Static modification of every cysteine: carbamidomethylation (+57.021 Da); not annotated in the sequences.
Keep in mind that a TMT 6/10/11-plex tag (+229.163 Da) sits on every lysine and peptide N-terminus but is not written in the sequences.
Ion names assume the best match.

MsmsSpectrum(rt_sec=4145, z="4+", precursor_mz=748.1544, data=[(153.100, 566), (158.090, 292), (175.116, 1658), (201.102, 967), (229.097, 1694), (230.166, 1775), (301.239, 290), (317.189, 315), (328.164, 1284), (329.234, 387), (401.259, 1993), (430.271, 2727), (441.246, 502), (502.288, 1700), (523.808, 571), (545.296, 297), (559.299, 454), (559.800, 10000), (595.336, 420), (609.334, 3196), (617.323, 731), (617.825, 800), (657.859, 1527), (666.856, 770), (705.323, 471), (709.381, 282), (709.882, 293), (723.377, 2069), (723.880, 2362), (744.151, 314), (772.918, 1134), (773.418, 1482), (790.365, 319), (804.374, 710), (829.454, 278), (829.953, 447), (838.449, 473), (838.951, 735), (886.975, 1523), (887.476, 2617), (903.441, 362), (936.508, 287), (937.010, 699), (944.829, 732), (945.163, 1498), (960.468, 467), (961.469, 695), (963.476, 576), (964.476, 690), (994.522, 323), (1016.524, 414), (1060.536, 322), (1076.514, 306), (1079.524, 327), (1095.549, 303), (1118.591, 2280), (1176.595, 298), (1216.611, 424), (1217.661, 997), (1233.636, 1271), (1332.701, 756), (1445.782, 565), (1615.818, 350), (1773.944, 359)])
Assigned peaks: 175.116 y1 +R, 317.189 y3 +AA, 430.271 y4 +L, 545.296 y5 +D, 705.323 y6 +C, 1233.636 y9 +GNK, 617.323 y9^2, 1332.701 y10 +V, 666.856 y10^2, 1445.782 y11 +L, 838.449 y13^2 +MV, 559.299 y13^3, 886.975 y14^2 +P, 936.508 y15^2 +V, 329.234 b1 +V, 401.259 b3^2 +KD, 502.288 b5^2 +SD, 1118.591 b6 +D, 559.800 b6^2, 1217.661 b7 +V, 609.334 b7^2, 657.859 b8^2 +P, 723.377 b9^2 +M, 772.918 b10^2 +V, 829.454 b11^2 +L, 158.090 y1-NH3, 1216.611 y9-NH3, 301.239 a1, 201.102 int. PM-CO, 229.097 int. PM, 328.164 int. VPM, 441.246 int. PMVL, 230.166 cleaved tag, 617.825 y9^2 M+1, 723.880 b9^2 M+1, 773.418 b10^2 M+1, 829.953 b11^2 M+1, 838.951 y13^2 M+1, 887.476 y14^2 M+1
Putative peptide: VKDSDDVPMVLVGNKCDLAAR
Estimated confidence: 99%
Modified residues: only the fixed ones | Matched intensity: 81% | Backbone bonds with an ion: 15 of 20 | Residues whose order the peaks leave open: K2-D3, S4-D5, G13-K15

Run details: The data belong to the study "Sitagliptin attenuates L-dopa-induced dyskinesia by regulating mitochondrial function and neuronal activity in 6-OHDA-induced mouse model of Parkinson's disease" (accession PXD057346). The sample was obtained from Mus musculus. Proteins were proteolysed with trypsin. MS2 spectra: HCD, acquired on Orbitrap Exploris 240.